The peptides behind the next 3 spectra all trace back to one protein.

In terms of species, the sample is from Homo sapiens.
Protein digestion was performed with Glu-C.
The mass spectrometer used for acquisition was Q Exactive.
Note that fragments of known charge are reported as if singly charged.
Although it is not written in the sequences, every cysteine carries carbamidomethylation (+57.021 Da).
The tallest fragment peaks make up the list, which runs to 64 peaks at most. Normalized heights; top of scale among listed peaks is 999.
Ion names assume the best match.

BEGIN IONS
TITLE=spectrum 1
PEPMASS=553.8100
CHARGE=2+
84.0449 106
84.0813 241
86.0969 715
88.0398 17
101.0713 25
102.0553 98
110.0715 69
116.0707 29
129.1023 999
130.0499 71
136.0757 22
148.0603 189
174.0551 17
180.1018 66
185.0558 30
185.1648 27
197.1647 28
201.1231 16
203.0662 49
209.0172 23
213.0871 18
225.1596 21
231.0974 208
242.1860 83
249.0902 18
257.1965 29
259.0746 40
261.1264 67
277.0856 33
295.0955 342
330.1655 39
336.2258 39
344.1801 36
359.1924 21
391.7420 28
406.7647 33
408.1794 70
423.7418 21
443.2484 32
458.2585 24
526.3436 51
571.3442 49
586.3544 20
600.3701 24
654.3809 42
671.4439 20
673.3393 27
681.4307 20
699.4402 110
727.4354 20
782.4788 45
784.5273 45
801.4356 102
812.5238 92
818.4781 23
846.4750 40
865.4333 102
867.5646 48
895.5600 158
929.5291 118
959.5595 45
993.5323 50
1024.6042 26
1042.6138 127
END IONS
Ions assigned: imm(E-18) 84.0449; imm(K-17) 84.0813; imm(L/I) 86.0969; imm(E) 102.0553; y1-18 130.0499; y1 148.0603; b2-17 225.1596; y2-64 231.0974; b2 242.1860; y2-18 277.0856; y2 295.0955; int(TEV) 330.1655; y3-64 344.1801; int(KTE) 359.1924; b7^2 406.7647; y3 408.1794; y4-64 443.2484; int(KTEV) 458.2585; b5 600.3701; a6 671.4439; y6-64 673.3393; b6-18 681.4307; b6 699.4402; a7 784.5273; y7-64 801.4356; b7 812.5238; y7 865.4333; b8-64 895.5600; y8-64 929.5291; b8 959.5595; y8 993.5323
Best candidate: IKKTEVLM[+15.9949]E, probability 99%

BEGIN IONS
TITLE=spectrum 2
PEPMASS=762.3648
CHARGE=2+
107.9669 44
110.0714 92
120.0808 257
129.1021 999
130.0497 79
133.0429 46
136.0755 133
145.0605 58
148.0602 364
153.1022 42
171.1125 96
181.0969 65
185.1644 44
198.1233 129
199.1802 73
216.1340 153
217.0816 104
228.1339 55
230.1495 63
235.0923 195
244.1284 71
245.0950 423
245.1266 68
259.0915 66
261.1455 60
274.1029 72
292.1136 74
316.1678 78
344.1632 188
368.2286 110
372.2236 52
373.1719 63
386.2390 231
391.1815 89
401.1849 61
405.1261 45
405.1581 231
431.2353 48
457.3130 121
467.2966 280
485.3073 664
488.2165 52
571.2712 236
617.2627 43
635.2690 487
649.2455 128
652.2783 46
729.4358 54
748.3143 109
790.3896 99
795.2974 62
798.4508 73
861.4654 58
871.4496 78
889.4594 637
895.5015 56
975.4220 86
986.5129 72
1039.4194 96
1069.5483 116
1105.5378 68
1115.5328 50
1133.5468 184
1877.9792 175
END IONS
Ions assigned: imm(F) 120.0808; y1-18 130.0497; imm(C(cam)) 133.0429; int(GS) 145.0605; y1 148.0602; b2-18 153.1022; b2 171.1125; int(SK-18) 198.1233; int(SK) 216.1340; y2-18 217.0816; a3 230.1495; y2 235.0923; int(VGS) 244.1284; int(PM[+15.9949]) 245.0950; int(PF) 245.1266; y3-18 274.1029; y3 292.1136; int(PM[+15.9949]V) 344.1632; b4-18 368.2286; int(GSKV) 372.2236; y4-18 373.1719; b4 386.2390; y4 391.1815; int(PM[+15.9949]VG) 401.1849; int(CPM[+15.9949]) 405.1261; int(PFC) 405.1581; a5 457.3130; b5-18 467.2966; b5 485.3073; int(PM[+15.9949]VGS) 488.2165; y6-64 571.2712; y6-18 617.2627; y6 635.2690; int(PFCPM[+15.9949]) 649.2455; int(PFCPM[+15.9949]V) 748.3143; y7 795.2974; a8 861.4654; b8-18 871.4496; b8 889.4594; y9-64 975.4220; b9 986.5129; y9 1039.4194; b10-64 1069.5483; b10-18 1115.5328; b10 1133.5468
Best candidate: LGSKVPFCPM[+15.9949]VGSE, probability 99%

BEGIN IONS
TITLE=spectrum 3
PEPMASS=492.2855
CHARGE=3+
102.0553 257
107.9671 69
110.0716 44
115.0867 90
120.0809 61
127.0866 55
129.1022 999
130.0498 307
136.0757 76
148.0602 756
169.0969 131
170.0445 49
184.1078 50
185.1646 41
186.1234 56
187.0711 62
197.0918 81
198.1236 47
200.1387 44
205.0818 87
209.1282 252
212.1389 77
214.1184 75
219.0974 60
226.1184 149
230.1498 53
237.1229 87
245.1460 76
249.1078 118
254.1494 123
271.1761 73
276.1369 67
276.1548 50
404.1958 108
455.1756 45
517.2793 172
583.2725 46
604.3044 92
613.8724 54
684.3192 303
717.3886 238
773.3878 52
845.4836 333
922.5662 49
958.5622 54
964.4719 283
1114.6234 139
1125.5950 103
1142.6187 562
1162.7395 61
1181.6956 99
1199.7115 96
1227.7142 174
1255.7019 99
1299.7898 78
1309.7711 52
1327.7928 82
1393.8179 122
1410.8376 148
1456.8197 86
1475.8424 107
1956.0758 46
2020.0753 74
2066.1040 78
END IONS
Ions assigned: imm(E) 102.0553; y1-18 130.0498; y1 148.0602; b2-64 212.1389; y2 249.1078; b2 276.1369; b3 404.1958; b4 517.2793; y5 604.3044; b10^2 613.8724; y6 717.3886; y7 845.4836; y8 958.5622; b10-64 1162.7395; y10-18 1181.6956; y10 1199.7115; a11 1299.7898; b11-18 1309.7711; b11 1327.7928
Best candidate: M[+15.9949]KQIIKIRAQTE, probability 99%

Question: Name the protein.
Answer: RuvB-like 1 (RUVBL1, Q9Y265).

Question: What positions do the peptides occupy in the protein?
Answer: LGSKVPFCPMVGSE (87-100), IKKTEVLME (106-114), MKQIIKIRAQTE (371-382).

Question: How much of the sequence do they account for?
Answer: Coverage: 35 of 456 residues, 8%.